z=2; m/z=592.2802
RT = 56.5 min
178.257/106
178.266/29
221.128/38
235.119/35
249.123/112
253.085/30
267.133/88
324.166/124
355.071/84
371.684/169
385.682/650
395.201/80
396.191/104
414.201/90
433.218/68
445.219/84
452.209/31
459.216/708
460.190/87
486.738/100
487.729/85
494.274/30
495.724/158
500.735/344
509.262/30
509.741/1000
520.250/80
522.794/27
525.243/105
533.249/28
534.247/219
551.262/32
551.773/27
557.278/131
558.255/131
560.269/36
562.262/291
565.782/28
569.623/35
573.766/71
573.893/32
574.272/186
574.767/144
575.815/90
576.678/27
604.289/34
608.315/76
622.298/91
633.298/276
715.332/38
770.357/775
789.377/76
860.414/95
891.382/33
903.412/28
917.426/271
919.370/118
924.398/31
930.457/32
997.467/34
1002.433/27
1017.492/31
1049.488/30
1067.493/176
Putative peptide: RFEEAHFTF (near certain, 99%)
Calculated mass: 1182.5458 Da
Precursor neutral mass: 1182.546 Da
Order taken from the database: R1-E3
What each peak is: 249.123 y(2)-H2O, 267.133 y(2), 385.682 b(6)²⁺, 396.191 y(3)-H2O, 414.201 y(3), 433.218 b(3), 459.216 b(7)²⁺, 500.735 b(8)-H2O²⁺, 509.741 b(8)²⁺, 533.249 y(4)-H2O, 551.262 y(4), 562.262 b(4), 604.289 y(5)-H2O, 622.298 y(5), 633.298 b(5), 770.357 b(6), 917.426 b(7)

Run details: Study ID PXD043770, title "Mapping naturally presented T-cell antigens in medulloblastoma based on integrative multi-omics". Taxonomy: Homo sapiens. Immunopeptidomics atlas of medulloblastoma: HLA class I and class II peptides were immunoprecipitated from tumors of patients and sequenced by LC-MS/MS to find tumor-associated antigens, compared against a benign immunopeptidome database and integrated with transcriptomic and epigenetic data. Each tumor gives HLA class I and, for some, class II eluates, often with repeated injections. Conditions of this sample: material: brain tumor tissue; clinical group: medulloblastoma; extract: HLA class I immunoprecipitation (W6/32). Was there a digestion step? No, the peptides were measured without protease treatment. Tandem mass spectra were obtained on Orbitrap Fusion Lumos by means of CID fragmentation.